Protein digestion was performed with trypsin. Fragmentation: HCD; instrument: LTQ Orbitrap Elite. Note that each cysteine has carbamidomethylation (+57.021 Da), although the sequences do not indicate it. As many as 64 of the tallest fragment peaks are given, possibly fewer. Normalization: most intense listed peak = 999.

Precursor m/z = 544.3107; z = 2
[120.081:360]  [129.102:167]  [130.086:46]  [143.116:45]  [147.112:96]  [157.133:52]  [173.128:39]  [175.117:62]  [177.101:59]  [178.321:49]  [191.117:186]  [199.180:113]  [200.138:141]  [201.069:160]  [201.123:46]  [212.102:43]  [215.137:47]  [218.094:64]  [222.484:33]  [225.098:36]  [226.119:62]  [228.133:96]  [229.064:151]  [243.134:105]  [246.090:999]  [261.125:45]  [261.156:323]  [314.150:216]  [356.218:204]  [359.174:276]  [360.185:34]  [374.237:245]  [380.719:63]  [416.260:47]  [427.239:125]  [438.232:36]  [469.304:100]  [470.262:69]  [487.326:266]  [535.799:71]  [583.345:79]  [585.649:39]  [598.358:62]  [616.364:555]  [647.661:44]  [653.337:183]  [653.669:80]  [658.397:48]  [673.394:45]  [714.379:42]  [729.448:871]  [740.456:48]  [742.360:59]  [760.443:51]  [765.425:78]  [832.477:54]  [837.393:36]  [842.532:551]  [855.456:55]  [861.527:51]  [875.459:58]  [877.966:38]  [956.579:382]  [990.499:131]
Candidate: MNILEIINK
Estimated probability: 0.99
Bonds covered: 8 of 8
Measured neutral mass: 1086.607 Da
Peak annotations: 129.102 (y1-H2O); 130.086 (y1-NH3); 147.112 (y1); 200.138 (int NI-CO); 215.137 (int LE-CO); 218.094 (a2); 228.133 (int NI); 229.064 (b2-NH3); 243.134 (int LE); 246.090 (b2); 261.156 (y2); 356.218 (y6-H2O^2+); 359.174 (b3); 374.237 (y3); 469.304 (int ILEI); 470.262 (int NILE); 487.326 (y4); 535.799 (precursor-NH3^2+); 598.358 (y5-H2O); 616.364 (y5); 714.379 (b6); 729.448 (y6); 842.532 (y7); 956.579 (y8)